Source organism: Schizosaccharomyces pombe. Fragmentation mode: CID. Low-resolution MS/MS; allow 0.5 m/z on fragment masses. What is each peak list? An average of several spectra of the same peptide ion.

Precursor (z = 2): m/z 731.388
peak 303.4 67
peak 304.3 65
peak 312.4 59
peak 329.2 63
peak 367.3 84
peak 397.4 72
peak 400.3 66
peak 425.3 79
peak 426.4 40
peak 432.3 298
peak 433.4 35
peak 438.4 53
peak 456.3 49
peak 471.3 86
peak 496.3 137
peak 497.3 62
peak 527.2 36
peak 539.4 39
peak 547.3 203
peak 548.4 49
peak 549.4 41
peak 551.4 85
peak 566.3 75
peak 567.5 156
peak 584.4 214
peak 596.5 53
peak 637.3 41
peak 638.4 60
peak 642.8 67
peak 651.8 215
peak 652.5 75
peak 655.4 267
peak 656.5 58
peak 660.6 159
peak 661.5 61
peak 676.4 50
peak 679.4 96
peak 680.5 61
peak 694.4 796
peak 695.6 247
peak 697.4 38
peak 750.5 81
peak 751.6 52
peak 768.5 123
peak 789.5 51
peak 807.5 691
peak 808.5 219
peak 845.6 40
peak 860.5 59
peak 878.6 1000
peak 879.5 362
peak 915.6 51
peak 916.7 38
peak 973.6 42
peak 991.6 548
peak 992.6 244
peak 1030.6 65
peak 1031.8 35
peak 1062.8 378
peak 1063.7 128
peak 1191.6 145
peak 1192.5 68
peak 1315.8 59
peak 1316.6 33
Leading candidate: AAQEALAIFDERK
ID confidence: confident
Other contenders: none in contention
Mods: none
Share of listed intensity explained: 80%
From protein: Thiamine thiazole synthase (thi2, P40998)
Location: 309-321
Species: Schizosaccharomyces pombe
Fragment annotation: 303.4 is y2, 432.3 is y3, 547.3 is y4, 694.4 is y5, 807.5 is y6, 878.6 is y7, 991.6 is y8, 496.3 is y8²⁺, 1062.8 is y9, 1191.6 is y10, 596.5 is y10²⁺, 660.6 is y11²⁺, 400.3 is b4, 471.3 is b5, 584.4 is b6, 655.4 is b7, 768.5 is b8, 915.6 is b9, 1030.6 is b10, 1315.8 is b12, 676.4 is y5-H2O, 789.5 is y6-H2O, 860.5 is y7-H2O, 973.6 is y8-H2O, 566.3 is b6-H2O, 637.3 is b7-H2O, 638.4 is b7-NH3, 750.5 is b8-H2O, 433.4 is y3 isotope, 548.4 is y4 isotope, 656.5 is b7 isotope, 695.6 is y5 isotope, 808.5 is y6 isotope, 879.5 is y7 isotope, 992.6 is y8 isotope, 1063.7 is y9 isotope, 1192.5 is y10 isotope